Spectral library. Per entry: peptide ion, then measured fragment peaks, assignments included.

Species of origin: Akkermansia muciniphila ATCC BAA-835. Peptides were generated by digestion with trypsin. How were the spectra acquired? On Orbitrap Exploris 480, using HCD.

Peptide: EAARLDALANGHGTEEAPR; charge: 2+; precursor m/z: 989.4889
108.946 3
109.002 4
109.936 19
109.947 58
109.992 11
110.003 34
157.097 4
175.119 6 y1+
272.172 6 y2+
304.163 4
343.209 17 y3+
428.224 4 b4+
472.252 12 y4+
574.304 6
656.335 46 b6+
759.365 4 y7+
853.905 9 b17++
861.243 7
896.417 3 y8+
924.969 20 y18++
953.439 9 y9+
959.480 9
959.969 7
967.466 7
967.980 5
971.504 7
971.964 12
972.475 18
980.485 100 precursor-H2O++
1025.540 3 b10+
1026.526 4
1082.571 4 b11+
1138.533 4 y11+
1177.559 4
1230.589 4
1232.582 4
1322.648 34 y13+
1506.740 5 b15+
1550.759 3 y15+
1635.800 7 b16+
Confidence in the match: 99%